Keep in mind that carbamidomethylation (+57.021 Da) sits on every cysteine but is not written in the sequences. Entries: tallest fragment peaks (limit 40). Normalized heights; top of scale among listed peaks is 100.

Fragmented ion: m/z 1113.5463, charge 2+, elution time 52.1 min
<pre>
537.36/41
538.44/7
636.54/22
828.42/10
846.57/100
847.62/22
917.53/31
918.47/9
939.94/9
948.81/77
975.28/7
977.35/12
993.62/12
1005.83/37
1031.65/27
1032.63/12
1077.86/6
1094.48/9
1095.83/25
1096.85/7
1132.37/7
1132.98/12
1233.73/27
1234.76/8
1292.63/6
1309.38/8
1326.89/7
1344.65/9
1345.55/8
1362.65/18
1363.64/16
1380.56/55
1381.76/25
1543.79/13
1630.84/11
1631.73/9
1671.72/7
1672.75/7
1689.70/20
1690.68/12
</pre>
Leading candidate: TDGGPPASYFTTNAPIVSQFR
Chance of being right: 99%
Competing matches: -
Modifications: none
Formula: C100H148N26O32
Theoretical neutral mass: 2225.0753 Da
Mass error: +1.2 ppm
Explained intensity: 81%
Backbone bonds with an ion: 12 of 20
Species: Verticillium longisporum
Stretches of unproven order: T1-D2, P5-A7, Y9-F10, P15-I16, S18-R21
Fragment ions:
537.36,y4
538.44,y4 isotope
636.54,y5
828.42,b9-18
846.57,y7
847.62,y7 isotope
917.53,y8
918.47,y8 isotope
948.81,y17^2
975.28,b10-18
977.35,y18^2
993.62,b10
1005.83,y19^2
1031.65,y9
1032.63,y9 isotope
1094.48,b11
1233.73,y11
1234.76,y11 isotope
1292.63,b13-17
1362.65,b14-18
1380.56,b14 or y12
1543.79,y13
1630.84,y14
1631.73,y14 isotope
1671.72,b17-18
1689.70,b17
1690.68,b17 isotope

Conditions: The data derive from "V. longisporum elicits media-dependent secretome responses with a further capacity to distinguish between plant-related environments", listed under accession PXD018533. The sample was prepared from Verticillium longisporum. Experimental condition: strain: Vl43; material: culture supernatant (exoproteome); medium: simulated xylem medium; time: 4 days in test medium after 4 days pre-culture. Protease used: trypsin. Spectra were acquired by CID fragmentation; the instrument was LTQ Orbitrap Velos. The fragment scans are low resolution (about ±0.5 m/z).